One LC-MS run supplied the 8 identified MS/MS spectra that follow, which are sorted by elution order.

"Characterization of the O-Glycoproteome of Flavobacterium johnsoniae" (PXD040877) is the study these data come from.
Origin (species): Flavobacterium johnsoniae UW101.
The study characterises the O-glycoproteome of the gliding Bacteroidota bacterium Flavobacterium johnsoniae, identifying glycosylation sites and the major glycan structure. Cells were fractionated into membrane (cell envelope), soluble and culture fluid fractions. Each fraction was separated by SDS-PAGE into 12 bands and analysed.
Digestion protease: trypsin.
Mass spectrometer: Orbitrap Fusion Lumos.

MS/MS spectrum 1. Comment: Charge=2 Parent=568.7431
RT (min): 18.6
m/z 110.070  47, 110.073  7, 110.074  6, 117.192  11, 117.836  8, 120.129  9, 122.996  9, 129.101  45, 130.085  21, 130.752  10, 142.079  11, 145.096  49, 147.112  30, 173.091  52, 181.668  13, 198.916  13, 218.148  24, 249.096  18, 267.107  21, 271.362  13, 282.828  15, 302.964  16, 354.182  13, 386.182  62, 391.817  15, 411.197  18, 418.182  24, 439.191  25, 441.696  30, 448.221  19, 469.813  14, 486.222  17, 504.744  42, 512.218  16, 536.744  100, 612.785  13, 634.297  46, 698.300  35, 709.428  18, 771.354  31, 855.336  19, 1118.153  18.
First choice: TAEHWM[+15.9949]M[+15.9949]AK
Confidence in the match: 99%
Modifications: oxidation on M6 and oxidation on M7
Chemical formula: C48H73N13O15S2
Share of listed intensity explained: 65%
Measured neutral mass: 1135.472 Da
Assigned peaks:
110.070: imm. H
129.101: y1-H2O
130.085: y1-NH3
145.096: a2
147.112: y1
173.091: b2
218.148: y2
386.182: y6-CH4SO²⁺
411.197: a4
418.182: y6²⁺
439.191: b4
448.221: y4-CH4SO
512.218: y4
536.744: p-CH4SO²⁺
634.297: y5-CH4SO
698.300: y5
771.354: y6-CH4SO
855.336: b7-CH4SO

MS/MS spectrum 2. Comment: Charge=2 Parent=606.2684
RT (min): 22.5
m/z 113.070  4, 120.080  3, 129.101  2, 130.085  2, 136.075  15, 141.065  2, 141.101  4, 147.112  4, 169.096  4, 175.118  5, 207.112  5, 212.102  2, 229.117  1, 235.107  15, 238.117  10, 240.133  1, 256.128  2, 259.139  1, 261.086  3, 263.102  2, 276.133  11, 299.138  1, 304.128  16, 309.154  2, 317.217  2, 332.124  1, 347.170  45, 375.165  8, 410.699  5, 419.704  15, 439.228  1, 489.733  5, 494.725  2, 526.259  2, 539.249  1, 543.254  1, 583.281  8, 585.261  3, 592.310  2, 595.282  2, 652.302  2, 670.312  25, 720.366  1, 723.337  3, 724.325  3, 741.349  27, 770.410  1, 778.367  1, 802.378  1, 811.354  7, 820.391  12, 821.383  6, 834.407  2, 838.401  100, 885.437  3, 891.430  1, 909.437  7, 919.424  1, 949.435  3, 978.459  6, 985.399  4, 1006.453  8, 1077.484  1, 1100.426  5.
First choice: DFDNQM[+15.9949]QAVK
Confidence in the match: 90%
Modifications: oxidation on M6
Chemical formula: C50H78N14O19S
Share of listed intensity explained: 9%
Measured neutral mass: 1210.522 Da
Assigned peaks:
120.080: imm. F
129.101: y1-H2O
130.085: y1-NH3
147.112: y1
235.107: a2
263.102: b2
317.217: y3
592.310: y5
720.366: y6
770.410: y7-CH4SO
834.407: y7
885.437: y8-CH4SO
949.435: y8

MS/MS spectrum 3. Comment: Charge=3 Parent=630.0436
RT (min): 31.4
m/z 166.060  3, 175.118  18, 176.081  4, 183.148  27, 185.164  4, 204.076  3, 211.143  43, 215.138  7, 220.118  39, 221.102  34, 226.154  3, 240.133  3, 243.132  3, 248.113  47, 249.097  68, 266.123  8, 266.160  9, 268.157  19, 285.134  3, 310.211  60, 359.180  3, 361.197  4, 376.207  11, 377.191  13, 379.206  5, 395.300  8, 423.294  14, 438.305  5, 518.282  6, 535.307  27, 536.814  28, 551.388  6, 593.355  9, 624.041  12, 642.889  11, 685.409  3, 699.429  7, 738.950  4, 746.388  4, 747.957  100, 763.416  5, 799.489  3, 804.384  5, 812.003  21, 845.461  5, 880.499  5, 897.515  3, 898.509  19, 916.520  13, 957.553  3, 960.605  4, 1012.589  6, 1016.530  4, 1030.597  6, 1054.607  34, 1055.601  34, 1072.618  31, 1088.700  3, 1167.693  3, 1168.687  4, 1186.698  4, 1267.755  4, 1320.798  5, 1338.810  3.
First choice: QHKPIVIPIVIDGFRR
Confidence in the match: 99%
Modifications: none
Chemical formula: C88H146N26O20
Share of listed intensity explained: 77%
Measured neutral mass: 1887.109 Da
Assigned peaks:
175.118: y1
183.148: internal PI-CO
211.143: internal PI
226.154: internal KP
248.113: b2-H2O
249.097: b2-NH3
266.123: b2
266.160: internal HK
268.157: y4²⁺
310.211: internal PIV
361.197: internal GFR
376.207: b3-H2O
377.191: b3-NH3
423.294: internal PIVI
438.305: internal KPIV
518.282: y4-NH3
535.307: y4
536.814: y9²⁺
593.355: y10²⁺
624.041: p-H2O³⁺
642.889: y11²⁺
685.409: b6-H2O
699.429: y12²⁺
738.950: y13-H2O²⁺
746.388: y6-NH3
747.957: y13²⁺
763.416: y6
812.003: y14²⁺
845.461: y7-NH3
957.553: y8-H2O
1054.607: y9-H2O
1055.601: y9-NH3
1072.618: y9
1167.693: y10-H2O
1168.687: y10-NH3
1267.755: y11-NH3

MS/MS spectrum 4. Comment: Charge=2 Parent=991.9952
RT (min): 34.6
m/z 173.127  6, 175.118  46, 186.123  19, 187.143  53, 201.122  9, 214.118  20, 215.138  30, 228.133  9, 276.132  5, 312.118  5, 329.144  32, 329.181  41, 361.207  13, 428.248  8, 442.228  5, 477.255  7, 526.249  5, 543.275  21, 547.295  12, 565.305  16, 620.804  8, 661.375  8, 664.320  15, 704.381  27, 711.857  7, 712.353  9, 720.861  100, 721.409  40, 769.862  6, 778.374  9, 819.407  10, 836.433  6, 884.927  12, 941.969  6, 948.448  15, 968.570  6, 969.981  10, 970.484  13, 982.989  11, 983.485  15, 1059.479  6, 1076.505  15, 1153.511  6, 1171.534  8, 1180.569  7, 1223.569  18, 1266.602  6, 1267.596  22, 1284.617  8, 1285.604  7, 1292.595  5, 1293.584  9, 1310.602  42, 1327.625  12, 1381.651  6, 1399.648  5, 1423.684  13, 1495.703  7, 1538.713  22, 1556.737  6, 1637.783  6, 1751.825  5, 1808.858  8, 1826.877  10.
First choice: TLNVDISFQEDNIYRR
Confidence in the match: 99%
Modifications: none
Chemical formula: C86H135N25O29
Share of listed intensity explained: 79%
Measured neutral mass: 1981.976 Da
Assigned peaks:
173.127: internal IS-CO
175.118: y1
186.123: internal NV-CO
187.143: a2
201.122: internal IS
214.118: internal NV
215.138: b2
228.133: internal LN
276.132: internal FQ
329.144: internal NVD
329.181: b3
428.248: b4
442.228: internal LNVD
477.255: y3-NH3
526.249: b5-NH3
543.275: b5
547.295: internal NIYR
620.804: y9²⁺
664.320: y10²⁺
704.381: y5-NH3
711.857: y11-H2O²⁺
712.353: y11-NH3²⁺
720.861: y11²⁺
721.409: y5
769.862: y12-NH3²⁺
778.374: y12²⁺
819.407: y6-NH3
836.433: y6
884.927: y14²⁺
948.448: y7-NH3
982.989: p-H2O²⁺
983.485: p-NH3²⁺
1076.505: y8-NH3
1223.569: y9-NH3
1310.602: y10-NH3
1327.625: y10
1423.684: y11-NH3
1538.713: y12-NH3
1637.783: y13-NH3
1751.825: y14-NH3
1808.858: b15

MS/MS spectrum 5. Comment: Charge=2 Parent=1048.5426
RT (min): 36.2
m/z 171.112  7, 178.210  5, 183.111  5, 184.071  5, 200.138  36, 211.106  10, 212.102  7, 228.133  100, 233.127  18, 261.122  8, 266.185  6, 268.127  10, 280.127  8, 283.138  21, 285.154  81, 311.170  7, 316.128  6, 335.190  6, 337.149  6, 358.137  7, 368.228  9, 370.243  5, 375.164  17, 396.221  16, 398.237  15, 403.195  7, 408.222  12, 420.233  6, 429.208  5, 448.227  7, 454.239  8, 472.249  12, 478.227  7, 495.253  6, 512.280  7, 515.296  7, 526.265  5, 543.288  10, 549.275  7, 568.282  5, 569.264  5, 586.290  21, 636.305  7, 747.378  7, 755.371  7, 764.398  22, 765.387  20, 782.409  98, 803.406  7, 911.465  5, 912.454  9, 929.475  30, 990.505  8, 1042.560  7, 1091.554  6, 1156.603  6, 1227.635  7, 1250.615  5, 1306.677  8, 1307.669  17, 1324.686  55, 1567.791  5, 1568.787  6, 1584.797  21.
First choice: NLGINPYPANLFPVNHTSK
Confidence in the match: 99%
Modifications: none
Chemical formula: C96H146N26O27
Share of listed intensity explained: 85%
Measured neutral mass: 2095.071 Da
Assigned peaks:
171.112: internal LG
200.138: a2
211.106: b2-NH3
212.102: internal NP
228.133: b2
233.127: internal PY-CO
261.122: internal PY
268.127: b3-NH3
283.138: internal PAN
285.154: b3
311.170: internal PVN
335.190: y3
370.243: a4
375.164: internal NPY
396.221: internal PANL
398.237: b4
429.208: internal PYPA
448.227: internal PVNH
454.239: y4-H2O
472.249: y4
495.253: b5-NH3
512.280: b5
543.288: internal PANLF
549.275: internal PVNHT
568.282: y5-H2O
569.264: y5-NH3
586.290: y5
636.305: internal PVNHTS
755.371: b7-NH3
764.398: y7-H2O
765.387: y7-NH3
782.409: y7
911.465: y8-H2O
912.454: y8-NH3
929.475: y8
1042.560: y9
1156.603: y10
1227.635: y11
1306.677: y12-H2O
1307.669: y12-NH3
1324.686: y12
1567.791: y14-NH3
1568.787: y14-NH3 iso1
1584.797: y14

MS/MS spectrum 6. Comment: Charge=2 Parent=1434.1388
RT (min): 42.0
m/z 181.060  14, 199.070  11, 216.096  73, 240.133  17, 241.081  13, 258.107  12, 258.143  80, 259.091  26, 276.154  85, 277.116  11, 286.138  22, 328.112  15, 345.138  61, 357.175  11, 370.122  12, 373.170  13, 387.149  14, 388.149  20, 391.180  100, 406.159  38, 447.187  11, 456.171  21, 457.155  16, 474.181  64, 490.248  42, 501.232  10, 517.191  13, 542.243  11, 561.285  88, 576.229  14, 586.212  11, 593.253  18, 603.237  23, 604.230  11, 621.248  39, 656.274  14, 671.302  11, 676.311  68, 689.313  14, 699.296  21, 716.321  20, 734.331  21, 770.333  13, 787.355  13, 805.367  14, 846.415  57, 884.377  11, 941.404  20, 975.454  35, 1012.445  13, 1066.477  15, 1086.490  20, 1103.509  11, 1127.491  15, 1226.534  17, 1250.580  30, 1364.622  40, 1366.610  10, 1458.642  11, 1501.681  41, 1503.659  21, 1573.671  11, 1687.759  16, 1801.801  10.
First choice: SQEEFLANFNWHNFQEGIDAVDEK
Confidence in the match: 99%
Modifications: none
Chemical formula: C128H179N33O43
Share of listed intensity explained: 82%
Measured neutral mass: 2866.263 Da
Assigned peaks:
199.070: b2-NH3
216.096: b2
241.081: internal EE-H2O
258.107: internal QE
258.143: y2-H2O
259.091: internal EE
276.154: y2
277.116: internal EF
286.138: internal GID
328.112: b3-NH3
345.138: b3
357.175: internal GIDA
373.170: y3-H2O
387.149: internal QEE
388.149: internal EEF-H2O
391.180: y3
406.159: internal EEF
456.171: b4-H2O
457.155: b4-NH3
474.181: b4
490.248: y4
561.285: y5
593.253: a5
603.237: b5-H2O
621.248: b5
676.311: y6
716.321: b6-H2O
734.331: b6
787.355: b7-H2O
805.367: b7
846.415: y8
975.454: y9
1066.477: b9
1086.490: y10-NH3
1103.509: y10
1250.580: y11
1364.622: y12
1501.681: y13
1503.659: b12
1687.759: y14
1801.801: y15

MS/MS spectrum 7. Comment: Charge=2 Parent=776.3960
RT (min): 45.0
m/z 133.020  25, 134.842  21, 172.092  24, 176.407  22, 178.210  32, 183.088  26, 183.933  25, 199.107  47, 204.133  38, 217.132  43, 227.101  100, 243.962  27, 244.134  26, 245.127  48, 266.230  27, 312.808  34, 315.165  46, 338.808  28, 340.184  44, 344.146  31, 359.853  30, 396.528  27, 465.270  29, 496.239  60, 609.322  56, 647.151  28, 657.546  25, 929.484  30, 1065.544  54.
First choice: FPELLDEVLYEGK
Confidence in the match: 90%
Modifications: none
Chemical formula: C73H110N14O23
Share of listed intensity explained: 40%
Measured neutral mass: 1550.777 Da
Assigned peaks:
204.133: y2
217.132: a2
245.127: b2
315.165: y3-H2O
340.184: internal PEL
344.146: internal DEV
496.239: y4
609.322: y5
1065.544: y9

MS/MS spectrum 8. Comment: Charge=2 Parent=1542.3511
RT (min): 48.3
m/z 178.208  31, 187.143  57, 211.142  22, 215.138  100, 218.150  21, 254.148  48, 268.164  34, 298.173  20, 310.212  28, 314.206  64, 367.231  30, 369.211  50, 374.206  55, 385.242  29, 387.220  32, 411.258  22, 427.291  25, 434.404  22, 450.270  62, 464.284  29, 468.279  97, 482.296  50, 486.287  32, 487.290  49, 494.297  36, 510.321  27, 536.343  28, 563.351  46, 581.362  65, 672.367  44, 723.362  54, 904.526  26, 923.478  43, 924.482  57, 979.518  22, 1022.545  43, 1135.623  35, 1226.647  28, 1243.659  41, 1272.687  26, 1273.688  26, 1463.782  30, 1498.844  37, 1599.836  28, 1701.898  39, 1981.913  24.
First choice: TLVATLPLYLNALTGNGVHLVTVNDYLAK
Confidence in the match: 90%
Modifications: none
Chemical formula: C142H231N35O41
Share of listed intensity explained: 53%
Measured neutral mass: 3082.688 Da
Assigned peaks:
187.143: a2
211.142: internal LP
215.138: b2
218.150: y2
314.206: b3
367.231: b4-H2O
374.206: internal PLY
385.242: b4
468.279: b5-H2O
486.287: b5
487.290: internal LPLY
494.297: y4
581.362: b6-H2O
672.367: internal PLYLNA
723.362: y6
923.478: y8
1022.545: y9
1135.623: y10
1272.687: y11
1273.688: y11 iso1
1599.836: y15